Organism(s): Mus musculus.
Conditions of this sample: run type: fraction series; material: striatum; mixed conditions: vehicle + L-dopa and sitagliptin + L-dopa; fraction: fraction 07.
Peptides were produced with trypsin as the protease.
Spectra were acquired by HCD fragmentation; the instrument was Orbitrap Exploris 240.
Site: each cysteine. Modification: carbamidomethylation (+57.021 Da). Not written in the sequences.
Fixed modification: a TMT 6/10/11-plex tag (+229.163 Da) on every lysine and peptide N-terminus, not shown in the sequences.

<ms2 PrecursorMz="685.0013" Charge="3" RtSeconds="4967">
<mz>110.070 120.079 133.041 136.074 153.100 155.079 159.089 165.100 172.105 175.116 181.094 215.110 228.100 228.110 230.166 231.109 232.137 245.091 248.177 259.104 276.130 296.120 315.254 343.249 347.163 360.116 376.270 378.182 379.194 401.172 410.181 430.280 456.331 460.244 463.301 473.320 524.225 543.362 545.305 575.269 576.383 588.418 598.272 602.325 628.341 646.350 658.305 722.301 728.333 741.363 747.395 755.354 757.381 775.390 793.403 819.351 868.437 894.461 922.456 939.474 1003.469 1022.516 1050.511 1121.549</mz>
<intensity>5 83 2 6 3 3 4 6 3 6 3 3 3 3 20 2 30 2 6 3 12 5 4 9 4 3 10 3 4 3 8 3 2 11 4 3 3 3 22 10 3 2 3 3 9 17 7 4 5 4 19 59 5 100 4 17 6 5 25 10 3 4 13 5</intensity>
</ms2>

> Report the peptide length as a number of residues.
Residues: 16.

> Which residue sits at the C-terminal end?
Arginine (R)

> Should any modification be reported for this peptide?
Yes, as follows: oxidation on M11.

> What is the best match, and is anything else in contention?
ISDTEFQALPM(+15.99)DLDGR (confidence 99%)

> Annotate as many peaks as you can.
imm F at 120.079; y1+ at 175.116; y2-NH3+ at 215.110; cleaved tag at 230.166; y2+ at 232.137; internal PM(+15.99) at 245.091; internal FQ at 276.130; a1+ at 315.254; b1+ at 343.249; y3+ at 347.163; internal PM(+15.99)D at 360.116; y7-CH4SO++ at 378.182; y7-H2O++ at 401.172; y7++ at 410.181; b2+ at 430.280; y4+ at 460.244; b3+ at 545.305; y5+ at 575.269; b4-H2O+ at 628.341; b4+ at 646.350; y6-CH4SO+ at 658.305; y6+ at 722.301; a5+ at 747.395; y7-CH4SO+ at 755.354; b5-H2O+ at 757.381; b5+ at 775.390; y7+ at 819.351; y8-CH4SO+ at 868.437; a6+ at 894.461; b6+ at 922.456; y9-CH4SO+ at 939.474; y9+ at 1003.469; a7+ at 1022.516; b7+ at 1050.511; b8+ at 1121.549

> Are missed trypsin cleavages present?
No missed sites.

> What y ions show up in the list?
y1, y2, y3, y4, y5, y6, y7 and y9.

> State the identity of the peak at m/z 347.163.
At m/z 347.163 the ion is y3+, which denotes the last 3 residues (DGR), charge 1+.

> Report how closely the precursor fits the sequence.
Error -10.5 ppm vs. calculated m/z 685.0085.